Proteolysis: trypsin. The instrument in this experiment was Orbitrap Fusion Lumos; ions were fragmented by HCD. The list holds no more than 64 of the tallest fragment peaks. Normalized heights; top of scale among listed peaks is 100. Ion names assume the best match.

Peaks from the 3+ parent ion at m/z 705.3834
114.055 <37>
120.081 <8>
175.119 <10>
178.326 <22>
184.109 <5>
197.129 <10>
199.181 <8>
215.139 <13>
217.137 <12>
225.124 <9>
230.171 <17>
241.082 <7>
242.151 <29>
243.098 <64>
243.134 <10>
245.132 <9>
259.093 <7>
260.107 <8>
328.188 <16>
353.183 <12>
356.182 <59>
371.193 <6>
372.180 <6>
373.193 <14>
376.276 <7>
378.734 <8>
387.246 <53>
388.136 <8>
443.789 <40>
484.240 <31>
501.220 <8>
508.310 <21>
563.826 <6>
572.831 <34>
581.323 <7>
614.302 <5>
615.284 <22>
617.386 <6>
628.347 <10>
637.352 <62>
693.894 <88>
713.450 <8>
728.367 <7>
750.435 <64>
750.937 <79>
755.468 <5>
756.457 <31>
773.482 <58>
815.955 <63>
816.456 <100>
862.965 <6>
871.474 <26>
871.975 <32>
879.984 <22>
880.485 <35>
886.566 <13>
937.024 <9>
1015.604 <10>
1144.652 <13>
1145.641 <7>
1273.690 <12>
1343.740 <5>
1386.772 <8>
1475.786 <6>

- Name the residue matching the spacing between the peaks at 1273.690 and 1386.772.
  A residue mass of 113.084, that of leucine or isoleucine (L/I), matches the observed gap of 113.082.

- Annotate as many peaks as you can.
    175.119 y1 +R
  773.482 y5
  387.246 y5^2+
  886.566 y6 +I
  443.789 y6^2+
  1015.604 y7 +E
  508.310 y7^2+
  1144.652 y8 +E
  572.831 y8^2+
  1273.690 y9 +E
  637.352 y9^2+
  1386.772 y10 +L
  693.894 y10^2+
  750.435 y11^2+ +L
  815.955 y12^2+ +M
  879.984 y13^2+ +Q
  114.055 b1 +[+42.0106]-A
  243.098 b2 +E
  356.182 b3 +L
  484.240 b4 +Q
  615.284 b5 +M
  728.367 b6 +L
  755.468 y5-18
  756.457 y5-17
  378.734 y5-17^2+
  563.826 y8-18^2+
  628.347 y9-18^2+
  871.474 y13-17^2+
  328.188 a3
  215.139 int. EL-28
  217.137 int. ML-28
  225.124 int. EL-18
  241.082 int. EE-18
  242.151 int. LQ
  243.134 int. EL
  245.132 int. ML
  259.093 int. EE
  260.107 int. QM
  353.183 int. ELQ-18
  371.193 int. ELQ
  373.193 int. LQM
  388.136 int. EEE
  501.220 int. LEEE
  230.171 tag ion
  750.937 y11^2+ isotope
  816.456 y12^2+ isotope
  871.975 y13-17^2+ isotope
  880.485 y13^2+ isotope

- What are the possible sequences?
  [+42.0106]-AELQMLLEEEIPSGK[+229.1629]R
Assignment confidence: 0.99